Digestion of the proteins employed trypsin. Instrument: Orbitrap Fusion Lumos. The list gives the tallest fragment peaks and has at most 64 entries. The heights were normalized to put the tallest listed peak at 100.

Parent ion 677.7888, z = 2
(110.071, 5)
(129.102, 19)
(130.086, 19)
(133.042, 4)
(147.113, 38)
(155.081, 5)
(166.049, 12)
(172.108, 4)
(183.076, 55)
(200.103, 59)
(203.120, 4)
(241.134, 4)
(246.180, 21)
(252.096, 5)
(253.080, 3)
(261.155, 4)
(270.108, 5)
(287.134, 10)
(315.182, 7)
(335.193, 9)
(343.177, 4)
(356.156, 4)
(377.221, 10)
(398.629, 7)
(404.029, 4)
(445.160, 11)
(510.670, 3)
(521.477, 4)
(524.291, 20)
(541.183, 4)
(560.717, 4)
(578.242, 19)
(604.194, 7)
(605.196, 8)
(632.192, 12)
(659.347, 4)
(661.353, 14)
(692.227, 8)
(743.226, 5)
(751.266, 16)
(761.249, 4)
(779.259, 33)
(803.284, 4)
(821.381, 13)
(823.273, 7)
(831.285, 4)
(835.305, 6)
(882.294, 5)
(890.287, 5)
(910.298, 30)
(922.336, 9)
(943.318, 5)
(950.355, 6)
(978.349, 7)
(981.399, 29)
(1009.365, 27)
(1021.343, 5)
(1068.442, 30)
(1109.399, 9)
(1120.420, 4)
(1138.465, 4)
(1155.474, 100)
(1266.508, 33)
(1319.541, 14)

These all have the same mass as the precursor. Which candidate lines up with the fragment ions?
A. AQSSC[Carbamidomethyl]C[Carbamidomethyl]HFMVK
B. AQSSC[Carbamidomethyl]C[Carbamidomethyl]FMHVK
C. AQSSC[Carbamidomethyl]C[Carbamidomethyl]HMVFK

The answer is AQSSC[Carbamidomethyl]C[Carbamidomethyl]HFMVK, option A. Per candidate, the matched b and y ions number 15 for A, 11 for B and 11 for C.

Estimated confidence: 99%
Matched peaks: immonium H 110.071; y1-H2O 129.102; y1-NH3 130.086; immonium C(cam) 133.042; y1 147.113; a2 172.108; b2-NH3 183.076; b2 200.103; y2 246.180; b3-NH3 270.108; b3 287.134; b4-H2O 356.156; y3 377.221; y4 524.291; y9++ 578.242; int(C[Carbamidomethyl]C[Carbamidomethyl]HF) 605.196; y5 661.353; y6 821.381; b7 831.285; a8 950.355; b8 978.349; y7 981.399; y8 1068.442; b9 1109.399; y9 1155.474; y10-NH3 1266.508